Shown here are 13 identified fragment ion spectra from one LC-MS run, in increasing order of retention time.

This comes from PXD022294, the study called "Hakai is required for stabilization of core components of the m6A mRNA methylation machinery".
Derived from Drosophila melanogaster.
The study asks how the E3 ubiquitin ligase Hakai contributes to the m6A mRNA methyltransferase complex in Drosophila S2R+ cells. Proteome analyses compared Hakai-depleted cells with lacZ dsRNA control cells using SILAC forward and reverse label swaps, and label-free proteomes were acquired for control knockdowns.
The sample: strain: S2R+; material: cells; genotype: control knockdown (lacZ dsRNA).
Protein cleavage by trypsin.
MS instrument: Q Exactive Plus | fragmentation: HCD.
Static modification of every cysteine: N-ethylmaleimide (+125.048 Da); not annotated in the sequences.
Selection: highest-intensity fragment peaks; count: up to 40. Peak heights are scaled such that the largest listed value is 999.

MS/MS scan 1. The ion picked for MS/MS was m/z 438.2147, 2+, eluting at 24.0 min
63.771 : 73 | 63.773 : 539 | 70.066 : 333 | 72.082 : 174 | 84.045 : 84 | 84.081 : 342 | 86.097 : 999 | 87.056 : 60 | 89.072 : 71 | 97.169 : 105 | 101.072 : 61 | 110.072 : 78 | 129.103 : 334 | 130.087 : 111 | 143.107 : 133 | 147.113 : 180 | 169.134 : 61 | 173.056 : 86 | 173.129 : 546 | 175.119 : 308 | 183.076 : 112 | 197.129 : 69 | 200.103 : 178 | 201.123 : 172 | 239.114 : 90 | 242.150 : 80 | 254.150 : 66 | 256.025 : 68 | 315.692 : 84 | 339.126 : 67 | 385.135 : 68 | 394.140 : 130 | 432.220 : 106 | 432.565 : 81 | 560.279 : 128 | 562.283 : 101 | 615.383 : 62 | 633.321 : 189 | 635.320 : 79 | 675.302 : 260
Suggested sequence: SLDQAADR 99%
Formula: C34H58N12O15
Calculated mass: 874.4145 Da
Bonds covered: 4 of 7
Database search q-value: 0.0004
Protein: Zinc finger protein hangover (hang, Q9VXG1)
Residues: 999-1006
Observed mass: 874.415 Da
Assignments:
m/z 86.097: L/I immonium
m/z 173.129: a2
m/z 175.119: y1
m/z 675.302: y6
m/z 201.123: b2
m/z 560.279: y5
m/z 432.220: y4
m/z 84.045: Q-NH3 immonium
m/z 101.072: Q immonium

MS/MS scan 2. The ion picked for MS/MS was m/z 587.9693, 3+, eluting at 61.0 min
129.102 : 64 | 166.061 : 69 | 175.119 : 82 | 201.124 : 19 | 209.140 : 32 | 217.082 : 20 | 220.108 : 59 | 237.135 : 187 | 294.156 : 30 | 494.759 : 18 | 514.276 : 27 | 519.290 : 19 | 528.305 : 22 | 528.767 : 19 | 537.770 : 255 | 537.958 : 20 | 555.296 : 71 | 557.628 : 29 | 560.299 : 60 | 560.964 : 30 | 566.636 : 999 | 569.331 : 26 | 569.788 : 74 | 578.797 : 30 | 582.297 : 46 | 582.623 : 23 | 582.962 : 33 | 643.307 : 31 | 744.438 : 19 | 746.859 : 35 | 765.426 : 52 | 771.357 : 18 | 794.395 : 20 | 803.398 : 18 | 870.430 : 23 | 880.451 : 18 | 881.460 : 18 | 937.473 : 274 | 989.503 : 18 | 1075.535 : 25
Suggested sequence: LREEDGAVVSVRM[+15.9949]ER 90%
Formula: C71H124N24O26S
Calculated mass: 1760.8839 Da
Bonds covered: 6 of 14
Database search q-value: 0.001
Protein: Phosphoribosylformylglycinamidine synthase (Pfas, P35421)
Residues: 24-38
Observed mass: 1760.886 Da
Assignments:
m/z 566.636: precursor-CH4SO(3+)
m/z 175.119: y1
m/z 569.788: b11-NH3(2+)
m/z 560.299: y10(2+)
m/z 582.297: precursor-NH3(3+)
m/z 746.859: y13(2+)
m/z 643.307: b5
m/z 870.430: b8
m/z 794.395: b14(2+)
m/z 528.767: b10(2+)
m/z 771.357: b7

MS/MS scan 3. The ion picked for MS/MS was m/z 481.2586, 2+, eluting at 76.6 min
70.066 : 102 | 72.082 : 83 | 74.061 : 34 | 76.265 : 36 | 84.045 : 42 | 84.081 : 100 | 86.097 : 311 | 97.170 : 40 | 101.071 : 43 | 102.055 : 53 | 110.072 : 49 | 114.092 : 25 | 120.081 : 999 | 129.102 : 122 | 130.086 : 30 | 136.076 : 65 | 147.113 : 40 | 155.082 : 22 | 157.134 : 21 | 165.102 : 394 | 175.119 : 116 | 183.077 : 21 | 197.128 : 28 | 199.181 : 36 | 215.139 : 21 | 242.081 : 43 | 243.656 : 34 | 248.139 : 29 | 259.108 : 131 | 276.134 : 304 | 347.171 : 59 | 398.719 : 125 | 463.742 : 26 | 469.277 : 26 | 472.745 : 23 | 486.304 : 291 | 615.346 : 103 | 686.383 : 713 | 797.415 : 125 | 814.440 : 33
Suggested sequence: FQAEPTLR 99%
Formula: C43H68N12O13
Calculated mass: 960.5029 Da
Bonds covered: 5 of 7
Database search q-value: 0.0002
Protein: MPN domain-containing protein CG4751 (CG4751, Q9VKJ1)
Residues: 366-373
Observed mass: 960.503 Da
Assignments:
m/z 120.081: F immonium
m/z 686.383: y6
m/z 86.097: L/I immonium
m/z 276.134: b2
m/z 486.304: y4
m/z 259.108: b2-NH3
m/z 797.415: y7-NH3
m/z 398.719: y7-H2O(2+)
m/z 175.119: y1
m/z 615.346: y5
m/z 70.066: P immonium
m/z 347.171: b3
m/z 102.055: E immonium
m/z 101.071: Q immonium
m/z 84.045: E-H2O immonium
m/z 243.656: y4(2+)
m/z 74.061: T immonium
m/z 814.440: y7
m/z 248.139: a2
m/z 197.128: TL-H2O internal
m/z 469.277: y4-NH3
m/z 472.745: precursor-NH3(2+)
m/z 215.139: TL internal

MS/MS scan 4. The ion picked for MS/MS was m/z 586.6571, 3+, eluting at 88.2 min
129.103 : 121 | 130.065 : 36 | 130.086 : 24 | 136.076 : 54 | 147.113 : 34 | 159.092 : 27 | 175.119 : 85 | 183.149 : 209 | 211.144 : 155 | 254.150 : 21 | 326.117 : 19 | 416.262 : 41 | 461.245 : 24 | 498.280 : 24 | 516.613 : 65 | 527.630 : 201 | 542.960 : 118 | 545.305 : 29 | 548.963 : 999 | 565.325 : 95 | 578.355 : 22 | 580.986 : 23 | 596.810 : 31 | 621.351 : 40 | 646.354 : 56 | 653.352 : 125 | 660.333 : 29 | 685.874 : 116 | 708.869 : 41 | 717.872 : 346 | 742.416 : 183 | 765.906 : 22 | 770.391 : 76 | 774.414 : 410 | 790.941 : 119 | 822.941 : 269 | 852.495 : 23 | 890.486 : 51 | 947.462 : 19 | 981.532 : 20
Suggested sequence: LPIEIRDKM[+15.9949]TEAAVR 99%
Formula: C75H132N22O24S
Calculated mass: 1756.9506 Da
Bonds covered: 10 of 14
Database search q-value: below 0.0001
Protein: Pyruvate carboxylase (Pcb, Q0E9E2)
Residues: 285-299
Observed mass: 1756.949 Da
Assignments:
m/z 548.963: y14(3+)
m/z 774.414: y13(2+)
m/z 717.872: y12(2+)
m/z 822.941: y14(2+)
m/z 183.149: a2
m/z 742.416: y13-CH4SO(2+)
m/z 211.144: b2
m/z 653.352: y11(2+)
m/z 790.941: y14-CH4SO(2+)
m/z 685.874: y12-CH4SO(2+)
m/z 565.325: precursor-CH4SO(3+)
m/z 175.119: y1
m/z 516.613: y13(3+)
m/z 646.354: y6
m/z 416.262: y4
m/z 708.869: y12-H2O(2+)
m/z 621.351: y11-CH4SO(2+)
m/z 596.810: y10(2+)
m/z 545.305: y5
m/z 461.245: y8(2+)
m/z 580.986: precursor-NH3(3+)
m/z 765.906: y13-NH3(2+)

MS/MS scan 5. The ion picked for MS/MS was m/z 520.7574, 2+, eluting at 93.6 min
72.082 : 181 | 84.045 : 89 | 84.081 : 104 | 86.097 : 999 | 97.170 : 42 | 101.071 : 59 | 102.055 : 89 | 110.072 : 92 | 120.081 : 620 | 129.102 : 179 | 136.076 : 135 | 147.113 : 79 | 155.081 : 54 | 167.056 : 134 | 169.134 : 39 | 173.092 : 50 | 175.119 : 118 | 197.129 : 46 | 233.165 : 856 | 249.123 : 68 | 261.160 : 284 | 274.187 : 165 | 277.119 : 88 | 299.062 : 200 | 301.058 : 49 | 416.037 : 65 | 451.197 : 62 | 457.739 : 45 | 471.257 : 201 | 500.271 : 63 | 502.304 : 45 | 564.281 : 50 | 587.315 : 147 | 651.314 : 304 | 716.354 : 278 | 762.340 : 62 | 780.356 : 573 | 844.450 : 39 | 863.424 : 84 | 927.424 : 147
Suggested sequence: LFESIM[+15.9949]ER 99%
Formula: C45H73N11O15S
Calculated mass: 1039.5008 Da
Bonds covered: 6 of 7
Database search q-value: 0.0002
Observed mass: 1039.500 Da
Assignments:
m/z 86.097: L/I immonium
m/z 233.165: a2
m/z 120.081: F immonium
m/z 780.356: y6
m/z 651.314: y5
m/z 261.160: b2
m/z 716.354: y6-CH4SO
m/z 927.424: y7
m/z 587.315: y5-CH4SO
m/z 175.119: y1
m/z 84.045: E-H2O immonium
m/z 102.055: E immonium
m/z 277.119: FE internal
m/z 863.424: y7-CH4SO
m/z 249.123: FE-CO internal
m/z 762.340: y6-H2O
m/z 451.197: y3
m/z 564.281: y4

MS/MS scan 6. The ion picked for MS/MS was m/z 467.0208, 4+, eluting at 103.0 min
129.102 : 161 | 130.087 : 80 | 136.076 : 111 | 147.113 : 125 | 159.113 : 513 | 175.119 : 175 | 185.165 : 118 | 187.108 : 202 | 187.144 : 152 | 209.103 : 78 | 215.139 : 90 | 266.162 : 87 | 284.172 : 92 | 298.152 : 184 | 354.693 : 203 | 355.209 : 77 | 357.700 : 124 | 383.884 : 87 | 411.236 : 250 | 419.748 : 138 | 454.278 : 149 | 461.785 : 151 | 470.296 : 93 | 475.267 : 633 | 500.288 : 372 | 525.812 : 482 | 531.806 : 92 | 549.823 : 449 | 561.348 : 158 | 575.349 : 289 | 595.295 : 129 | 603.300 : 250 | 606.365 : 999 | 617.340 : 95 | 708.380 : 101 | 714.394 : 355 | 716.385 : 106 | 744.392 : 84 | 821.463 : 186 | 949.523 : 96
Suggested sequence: RTRPQVLAQVIQHYR 90%
Formula: C82H137N29O21
Calculated mass: 1864.0544 Da
Bonds covered: 5 of 14
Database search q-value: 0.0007
Observed mass: 1864.054 Da
Assignments:
m/z 525.812: b9(2+)
m/z 575.349: b10(2+)
m/z 603.300: y4
m/z 175.119: y1
m/z 461.785: b8(2+)
m/z 136.076: Y immonium
m/z 716.385: y5

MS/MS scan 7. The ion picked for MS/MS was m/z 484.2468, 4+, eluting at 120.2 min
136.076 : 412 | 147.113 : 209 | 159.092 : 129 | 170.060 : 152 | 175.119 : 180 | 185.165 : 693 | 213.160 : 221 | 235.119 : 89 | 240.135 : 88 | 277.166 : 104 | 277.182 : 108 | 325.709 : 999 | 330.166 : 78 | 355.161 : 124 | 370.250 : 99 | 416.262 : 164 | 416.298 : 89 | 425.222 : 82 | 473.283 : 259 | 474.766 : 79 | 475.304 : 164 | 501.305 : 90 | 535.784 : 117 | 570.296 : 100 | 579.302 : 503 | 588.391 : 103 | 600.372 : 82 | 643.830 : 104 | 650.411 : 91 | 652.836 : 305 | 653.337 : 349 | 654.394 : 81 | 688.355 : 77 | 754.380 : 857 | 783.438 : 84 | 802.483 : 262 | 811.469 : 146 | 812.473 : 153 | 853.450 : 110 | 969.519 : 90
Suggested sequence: EKDVSAFSTWEKELHK 99%
Formula: C87H132N22O28
Calculated mass: 1932.9581 Da
Bonds covered: 8 of 15
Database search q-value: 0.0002
Observed mass: 1932.958 Da
Assignments:
m/z 579.302: y9(2+)
m/z 652.836: y10(2+)
m/z 147.113: y1
m/z 159.092: W immonium
m/z 355.161: b3-H2O
m/z 535.784: y8(2+)
m/z 643.830: y10-H2O(2+)
m/z 570.296: y9-H2O(2+)
m/z 969.519: y7
m/z 240.135: b2-H2O
m/z 783.438: y6
m/z 654.394: y5
m/z 688.355: y11(2+)
Likely co-fragmented peptide: LVTEVFMK/2 at m/z 483.77, with b2 213.160, y3 425.222, y5 653.337, y6 754.380, y7 853.450

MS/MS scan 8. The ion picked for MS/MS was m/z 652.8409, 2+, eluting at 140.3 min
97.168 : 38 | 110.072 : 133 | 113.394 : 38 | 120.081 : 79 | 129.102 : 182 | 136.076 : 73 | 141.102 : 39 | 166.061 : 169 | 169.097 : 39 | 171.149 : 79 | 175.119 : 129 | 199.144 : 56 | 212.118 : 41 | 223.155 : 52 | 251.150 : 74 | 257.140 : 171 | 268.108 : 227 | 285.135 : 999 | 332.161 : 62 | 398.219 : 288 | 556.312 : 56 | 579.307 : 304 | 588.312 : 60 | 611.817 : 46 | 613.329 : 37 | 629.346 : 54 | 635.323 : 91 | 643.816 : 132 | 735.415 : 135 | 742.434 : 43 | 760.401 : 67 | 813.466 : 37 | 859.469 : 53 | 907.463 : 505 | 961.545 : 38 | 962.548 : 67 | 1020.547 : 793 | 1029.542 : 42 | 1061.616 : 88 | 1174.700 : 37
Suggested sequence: FHLGDTVNVFR 99%
Formula: C60H89N17O16
Calculated mass: 1303.6673 Da
Bonds covered: 5 of 10
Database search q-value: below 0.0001
Protein: DNA damage-binding protein 1 (pic, Q9XYZ5)
Residues: 999-1009
Observed mass: 1303.667 Da
Assignments:
m/z 285.135: b2
m/z 1020.547: y9
m/z 907.463: y8
m/z 579.307: y10(2+)
m/z 398.219: b3
m/z 257.140: a2
m/z 735.415: y6
m/z 110.072: H immonium
m/z 175.119: y1
m/z 120.081: F immonium
m/z 251.150: HL internal
m/z 223.155: HL-CO internal
Likely co-fragmented peptide: APYIVFGPPGTGK/2 at m/z 652.36, with b2 169.097, b3 332.161, y6 556.312, y7 613.329, y8 760.401, y9 859.469

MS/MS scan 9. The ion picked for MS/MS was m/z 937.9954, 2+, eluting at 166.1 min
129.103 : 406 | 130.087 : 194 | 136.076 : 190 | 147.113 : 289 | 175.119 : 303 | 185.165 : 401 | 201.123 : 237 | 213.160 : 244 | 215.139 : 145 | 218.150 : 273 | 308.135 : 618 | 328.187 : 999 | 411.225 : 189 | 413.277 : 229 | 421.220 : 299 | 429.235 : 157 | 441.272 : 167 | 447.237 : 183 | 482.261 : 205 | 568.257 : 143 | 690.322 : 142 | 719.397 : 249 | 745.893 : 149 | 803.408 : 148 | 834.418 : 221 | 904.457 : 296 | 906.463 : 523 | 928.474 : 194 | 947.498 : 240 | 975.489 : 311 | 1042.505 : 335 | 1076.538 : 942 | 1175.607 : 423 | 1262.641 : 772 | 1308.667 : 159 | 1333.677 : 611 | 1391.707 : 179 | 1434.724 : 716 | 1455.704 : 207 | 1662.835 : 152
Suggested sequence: IVDITASVTATLNEHYK 99%
Formula: C83H135N21O28
Calculated mass: 1873.9785 Da
Bonds covered: 13 of 16
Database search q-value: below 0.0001
Protein: SD07707p (CG1371, Q95SU3)
Residues: 127-143
Observed mass: 1873.976 Da
Assignments:
m/z 328.187: b3
m/z 1076.538: y9
m/z 1262.641: y11
m/z 1434.724: y13
m/z 1333.677: y12
m/z 1175.607: y10
m/z 129.103: y1-H2O
m/z 185.165: a2
m/z 975.489: y8
m/z 904.457: y7
m/z 147.113: y1
m/z 213.160: b2
m/z 201.123: VT internal
m/z 413.277: a4
m/z 130.087: y1-NH3
m/z 136.076: Y immonium
m/z 447.237: y3
m/z 441.272: b4
m/z 429.235: VDIT internal
m/z 1662.835: y15
m/z 803.408: y6
m/z 215.139: IT internal
m/z 690.322: y5

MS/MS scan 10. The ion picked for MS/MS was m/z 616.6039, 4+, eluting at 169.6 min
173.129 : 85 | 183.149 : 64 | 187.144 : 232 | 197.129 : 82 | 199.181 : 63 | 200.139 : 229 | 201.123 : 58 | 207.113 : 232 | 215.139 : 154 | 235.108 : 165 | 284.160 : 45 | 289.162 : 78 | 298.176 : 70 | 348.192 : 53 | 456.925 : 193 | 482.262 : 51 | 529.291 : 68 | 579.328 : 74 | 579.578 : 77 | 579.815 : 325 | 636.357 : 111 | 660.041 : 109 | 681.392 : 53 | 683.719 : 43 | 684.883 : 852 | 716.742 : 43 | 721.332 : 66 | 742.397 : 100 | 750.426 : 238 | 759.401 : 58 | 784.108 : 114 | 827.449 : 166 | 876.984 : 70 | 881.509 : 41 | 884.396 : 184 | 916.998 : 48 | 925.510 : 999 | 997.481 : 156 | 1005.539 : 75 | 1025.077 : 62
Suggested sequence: ITTVAKPVGLDPITLLQERENR 99%
Formula: C108H187N31O34
Calculated mass: 2462.3857 Da
Bonds covered: 14 of 21
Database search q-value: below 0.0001
Protein: ATP-dependent helicase brm (brm, P25439)
Residues: 393-414
Observed mass: 2462.386 Da
Assignments:
m/z 925.510: y16(2+)
m/z 684.883: y11(2+)
m/z 579.815: y9(2+)
m/z 750.426: y20(3+)
m/z 187.144: a2
m/z 200.139: AK internal
m/z 456.925: y11(3+)
m/z 827.449: y14(2+)
m/z 215.139: b2
m/z 784.108: y21(3+)
m/z 636.357: y10(2+)
m/z 660.041: y17(3+)
m/z 742.397: y12(2+)
m/z 173.129: TV-CO internal
m/z 197.129: b2-H2O
m/z 289.162: y2
m/z 876.984: y15(2+)
m/z 298.176: b3-H2O
m/z 529.291: y8(2+)
m/z 1025.077: y18(2+)
m/z 201.123: TV internal
m/z 482.262: PVGLD internal
m/z 916.998: y16-NH3(2+)
m/z 683.719: y18(3+)
m/z 716.742: y19(3+)

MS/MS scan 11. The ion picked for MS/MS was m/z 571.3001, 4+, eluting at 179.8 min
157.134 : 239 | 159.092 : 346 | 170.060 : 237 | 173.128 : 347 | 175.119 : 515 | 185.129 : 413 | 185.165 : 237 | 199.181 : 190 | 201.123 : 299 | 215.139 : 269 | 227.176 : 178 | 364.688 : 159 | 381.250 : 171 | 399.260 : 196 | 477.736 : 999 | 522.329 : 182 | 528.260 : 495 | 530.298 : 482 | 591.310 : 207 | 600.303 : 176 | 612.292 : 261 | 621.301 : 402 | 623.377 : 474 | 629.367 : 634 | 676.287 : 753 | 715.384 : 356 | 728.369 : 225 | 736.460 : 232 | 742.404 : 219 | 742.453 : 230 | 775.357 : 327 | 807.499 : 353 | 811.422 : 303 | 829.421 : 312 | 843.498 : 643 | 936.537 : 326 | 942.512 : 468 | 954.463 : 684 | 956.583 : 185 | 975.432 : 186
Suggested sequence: KLEELESLVWTPEHSLTDR 90%
Formula: C101H160N26O34
Calculated mass: 2281.1590 Da
Bonds covered: 8 of 18
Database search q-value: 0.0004
Protein: Metastasis-associated protein MTA3 (MTA1-like, A0A0B4KG70)
Residues: 255-273
Observed mass: 2281.171 Da
Assignments:
m/z 477.736: y8(2+)
m/z 954.463: y8
m/z 175.119: y1
m/z 528.260: y9(2+)
m/z 942.512: b8
m/z 621.301: y10(2+)
m/z 173.128: SL-CO internal
m/z 159.092: W immonium
m/z 811.422: b7-H2O
m/z 201.123: SL internal
m/z 215.139: LT internal
m/z 612.292: y10-H2O(2+)
m/z 728.369: y6
m/z 742.404: b6
m/z 591.310: y5
m/z 364.688: y6(2+)
Likely co-fragmented peptide: M[+15.9949]REWGVEAITYLVK/3 at m/z 570.97, with y4 522.329, y5 623.377, b5 676.287, y6 736.460, b6 775.357, y7 807.499, y8 936.537, b8 975.432

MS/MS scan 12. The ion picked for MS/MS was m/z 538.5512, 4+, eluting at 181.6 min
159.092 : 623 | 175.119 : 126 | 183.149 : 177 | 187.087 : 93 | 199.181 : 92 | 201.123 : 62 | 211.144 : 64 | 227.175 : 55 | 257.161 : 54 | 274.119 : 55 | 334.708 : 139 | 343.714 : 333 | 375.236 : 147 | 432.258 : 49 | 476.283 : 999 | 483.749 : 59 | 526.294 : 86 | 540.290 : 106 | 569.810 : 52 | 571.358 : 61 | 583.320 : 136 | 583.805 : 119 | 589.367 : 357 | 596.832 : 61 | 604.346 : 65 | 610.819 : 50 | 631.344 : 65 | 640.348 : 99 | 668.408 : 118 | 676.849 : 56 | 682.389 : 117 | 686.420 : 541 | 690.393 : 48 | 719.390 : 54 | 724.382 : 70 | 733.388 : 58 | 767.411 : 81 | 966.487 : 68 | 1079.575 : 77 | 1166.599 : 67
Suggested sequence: LDEHTKEILISWPLTTVR 99%
Formula: C98H159N25O29
Calculated mass: 2150.1736 Da
Bonds covered: 9 of 17
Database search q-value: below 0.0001
Protein: Rhea, isoform B (rhea, Q9VSL8)
Residues: 349-366
Observed mass: 2150.176 Da
Assignments:
m/z 476.283: y4
m/z 159.092: W immonium
m/z 686.420: y6
m/z 589.367: y5
m/z 343.714: y6(2+)
m/z 183.149: PL-CO internal
m/z 375.236: y3
m/z 334.708: y6-H2O(2+)
m/z 175.119: y1
m/z 668.408: y6-H2O
m/z 540.290: b9(2+)
m/z 640.348: b11(2+)
m/z 199.181: IL-CO internal
m/z 1079.575: b9
m/z 724.382: b12-H2O(2+)
m/z 966.487: b8
m/z 631.344: b11-H2O(2+)
m/z 211.144: PL internal
m/z 201.123: a2
m/z 571.358: y5-H2O
m/z 596.832: b10(2+)
m/z 483.749: b8(2+)
m/z 733.388: b12(2+)
m/z 274.119: SW internal
m/z 227.175: IL internal
m/z 257.161: y2-NH3

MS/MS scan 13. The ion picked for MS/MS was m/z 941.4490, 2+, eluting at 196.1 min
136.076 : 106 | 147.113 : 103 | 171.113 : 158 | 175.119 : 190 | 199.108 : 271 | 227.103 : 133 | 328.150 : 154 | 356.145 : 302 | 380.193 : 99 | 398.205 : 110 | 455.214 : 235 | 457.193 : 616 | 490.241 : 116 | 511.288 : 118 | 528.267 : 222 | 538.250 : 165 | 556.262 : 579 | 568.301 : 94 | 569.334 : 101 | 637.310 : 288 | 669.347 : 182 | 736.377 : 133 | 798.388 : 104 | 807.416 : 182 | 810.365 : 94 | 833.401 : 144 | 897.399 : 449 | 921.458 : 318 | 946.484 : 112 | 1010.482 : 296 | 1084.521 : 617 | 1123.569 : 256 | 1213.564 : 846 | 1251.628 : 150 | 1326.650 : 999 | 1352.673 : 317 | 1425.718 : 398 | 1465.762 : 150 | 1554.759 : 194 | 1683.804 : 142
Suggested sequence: TPEEVIEYNAVFWER 90%
Formula: C87H124N20O27
Calculated mass: 1880.8945 Da
Bonds covered: 12 of 14
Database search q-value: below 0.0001
Protein: Chromatin-remodeling complex ATPase chain Iswi (Iswi, Q24368)
Residues: 831-845
Observed mass: 1880.883 Da
Assignments:
m/z 1326.650: y10
m/z 1213.564: y9
m/z 1084.521: y8
m/z 457.193: b4
m/z 556.262: b5
m/z 1425.718: y11
m/z 921.458: y7
m/z 356.145: PEE internal
m/z 637.310: y4
m/z 199.108: b2
m/z 455.214: PEEV internal
m/z 528.267: a5
m/z 1554.759: y12
m/z 175.119: y1
m/z 807.416: y6
m/z 669.347: b6
m/z 538.250: b5-H2O
m/z 171.113: a2
m/z 328.150: b3
m/z 833.401: y13-H2O(2+)
m/z 1683.804: y13
m/z 227.103: PE internal
m/z 736.377: y5
m/z 490.241: y3
m/z 136.076: Y immonium
m/z 798.388: b7
m/z 568.301: PEEVI internal
Likely co-fragmented peptide: GSASLLTQLISTETNM[+15.9949]AK/2 at m/z 940.98, with y1 147.113, y7 810.365, y8 897.399, y9 1010.482, y10 1123.569, y11 1251.628, y12 1352.673, y13 1465.762